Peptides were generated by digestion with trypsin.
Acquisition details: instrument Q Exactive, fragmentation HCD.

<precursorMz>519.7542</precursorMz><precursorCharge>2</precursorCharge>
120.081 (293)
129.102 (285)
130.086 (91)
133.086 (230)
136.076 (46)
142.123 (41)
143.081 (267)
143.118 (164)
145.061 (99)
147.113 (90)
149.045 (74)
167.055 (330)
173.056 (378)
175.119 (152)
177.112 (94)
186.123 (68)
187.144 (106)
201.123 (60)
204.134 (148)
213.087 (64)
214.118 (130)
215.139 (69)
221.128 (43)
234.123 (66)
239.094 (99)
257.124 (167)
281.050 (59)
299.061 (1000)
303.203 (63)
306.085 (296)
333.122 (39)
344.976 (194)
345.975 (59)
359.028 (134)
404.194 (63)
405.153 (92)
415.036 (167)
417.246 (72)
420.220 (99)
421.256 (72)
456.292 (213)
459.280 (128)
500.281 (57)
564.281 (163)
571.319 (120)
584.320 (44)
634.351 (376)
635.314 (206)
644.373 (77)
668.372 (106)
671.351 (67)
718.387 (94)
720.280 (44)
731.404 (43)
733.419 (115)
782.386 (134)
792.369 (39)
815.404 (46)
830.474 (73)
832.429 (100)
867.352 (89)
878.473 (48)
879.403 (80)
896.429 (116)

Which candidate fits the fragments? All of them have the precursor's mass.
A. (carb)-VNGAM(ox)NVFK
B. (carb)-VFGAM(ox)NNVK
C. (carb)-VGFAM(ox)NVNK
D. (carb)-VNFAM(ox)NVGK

Select D ((carb)-VNFAM(ox)NVGK).

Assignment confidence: fairly high
Matched peaks:
120.081 → F immonium
129.102 → y1-H2O
130.086 → y1-NH3
143.081 → b1
147.113 → y1
186.123 → y2-H2O
204.134 → y2
257.124 → b2
303.203 → y3
333.122 → internal AM(ox)N
404.194 → b3
417.246 → y4
500.281 → y5-CH4SO
564.281 → y5
571.319 → y6-CH4SO
635.314 → y6
718.387 → y7-CH4SO
782.386 → y7
832.429 → y8-CH4SO
879.403 → y8-NH3
896.429 → y8